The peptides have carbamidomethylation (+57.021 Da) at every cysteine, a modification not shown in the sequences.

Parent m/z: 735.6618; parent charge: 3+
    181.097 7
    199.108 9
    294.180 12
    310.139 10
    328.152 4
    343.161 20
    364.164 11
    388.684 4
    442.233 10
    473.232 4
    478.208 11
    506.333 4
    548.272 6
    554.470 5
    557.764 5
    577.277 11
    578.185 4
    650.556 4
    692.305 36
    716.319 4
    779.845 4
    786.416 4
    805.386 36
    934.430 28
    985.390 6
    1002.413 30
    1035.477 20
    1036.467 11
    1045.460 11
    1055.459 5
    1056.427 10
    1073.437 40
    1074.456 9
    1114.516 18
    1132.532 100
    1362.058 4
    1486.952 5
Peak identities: b2-NH3 (199.108) | internal-PTE-H2O (310.139) | internal-PTE (328.152) | y3 (364.164) | internal-IDVN (442.233) | b5 (473.232) | y4 (478.208) | y10-H2O++ (557.764) | y5 (577.277) | y6 (692.305) | b7 (716.319) | y7 (805.386) | y8 (934.430) | b10-NH3 (985.390) | b10 (1002.413) | y9 (1035.477) | b11-NH3 (1056.427) | y10-H2O (1114.516) | y10 (1132.532)
Putative peptide: KSDAANENGDAPTEIDVNGCK
How sure: near certain
Modifications: only the fixed ones; Calculated monoisotopic mass: 2203.9652 Da; Error: -0.7 ppm; Share of listed intensity explained: 70%; Source protein: Conserved repeat domain protein (Fjoh_3952, A5FCV7); Position in protein: 3072-3092; Protein's organism: Flavobacterium johnsoniae; Termini: one end was not made by the enzyme; Residues whose order the peaks leave open: K1-A5, N6-E7, N8-D10, G19-K21

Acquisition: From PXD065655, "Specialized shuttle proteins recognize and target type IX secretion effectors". Species: Flavobacterium johnsoniae. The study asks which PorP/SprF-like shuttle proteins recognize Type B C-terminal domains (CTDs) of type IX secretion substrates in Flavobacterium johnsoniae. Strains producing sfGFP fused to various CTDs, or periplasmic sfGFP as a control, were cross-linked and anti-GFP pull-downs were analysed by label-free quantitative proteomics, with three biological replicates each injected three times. The sample: strain: CJ1827 (streptomycin-resistant derivative of ATCC 17061); material: cell lysate; medium: Casitone Yeast Extract (CYE); extract: anti-GFP co-immunoprecipitation after DSSO cross-linking. Proteins were cut into peptides with trypsin. The instrument used was Q Exactive Plus. Fragments with a clear isotope pattern were recalculated as singly charged ions.